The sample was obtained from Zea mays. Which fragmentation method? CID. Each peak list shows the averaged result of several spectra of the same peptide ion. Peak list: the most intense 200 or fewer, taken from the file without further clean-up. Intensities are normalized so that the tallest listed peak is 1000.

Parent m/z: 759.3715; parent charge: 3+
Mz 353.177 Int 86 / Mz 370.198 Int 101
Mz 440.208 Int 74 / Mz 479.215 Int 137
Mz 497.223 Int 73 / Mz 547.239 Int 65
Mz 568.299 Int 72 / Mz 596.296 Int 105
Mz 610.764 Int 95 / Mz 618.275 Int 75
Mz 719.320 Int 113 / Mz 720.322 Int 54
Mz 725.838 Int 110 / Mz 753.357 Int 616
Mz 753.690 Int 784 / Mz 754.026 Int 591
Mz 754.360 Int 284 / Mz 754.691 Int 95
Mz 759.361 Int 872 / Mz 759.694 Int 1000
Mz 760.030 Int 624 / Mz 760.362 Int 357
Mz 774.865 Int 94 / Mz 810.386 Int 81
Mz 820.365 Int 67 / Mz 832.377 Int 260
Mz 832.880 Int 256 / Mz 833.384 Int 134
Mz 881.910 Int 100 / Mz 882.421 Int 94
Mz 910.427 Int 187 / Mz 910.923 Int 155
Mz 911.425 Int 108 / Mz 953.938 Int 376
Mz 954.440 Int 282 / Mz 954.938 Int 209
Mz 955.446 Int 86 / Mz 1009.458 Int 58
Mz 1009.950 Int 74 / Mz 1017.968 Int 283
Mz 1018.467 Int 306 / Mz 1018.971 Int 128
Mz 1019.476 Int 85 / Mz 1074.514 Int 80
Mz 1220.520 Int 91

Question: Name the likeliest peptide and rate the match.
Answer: QLQSGVDVTKPSESTTAENER, 99%

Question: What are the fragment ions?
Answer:
ion	m/z
precursor+++ isotope	759.69
precursor+++	759.36
precursor-H2O+++ isotope	753.69
precursor+++ 2nd isotope	760.03
precursor-H2O+++	753.36
precursor-H2O+++ 2nd isotope	754.03
y18++	953.94
precursor+++ 3rd isotope	760.36
y19++ isotope	1018.47
precursor-H2O+++ 3rd isotope	754.36
y19++	1017.97
y18++ isotope	954.44
y15++	832.38
y15++ isotope	832.88
y18++ 2nd isotope	954.94
y17++	910.43
y17++ isotope	910.92
y15++ 2nd isotope	833.38
y19++ 2nd isotope	1018.97
y6	719.32
y17++ 2nd isotope	911.43
b6-NH3	596.30
b3	370.20
y16++	881.91
y11++	610.76
y16++ isotope	882.42
y14++	774.87
y11	1220.52
b3-NH3	353.18
y18++ 3rd isotope	955.45
y19++ 3rd isotope	1019.48
b8-NH3	810.39
y20++	1074.51
y5	618.28
b4-NH3	440.21
y19-NH3++ isotope	1009.95
b5-NH3	497.22
b11-H2O++	568.30
y7	820.37
y4	547.24
y19-NH3++	1009.46
y6 isotope	720.32

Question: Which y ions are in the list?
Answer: y4, y5, y6, y7, y11, y14, y15, y16, y17, y18, y19 and y20.

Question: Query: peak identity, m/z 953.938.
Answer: m/z 953.938 is y18++: the last 18 residues (SGVDVTKPSESTTAENER), charge 2+.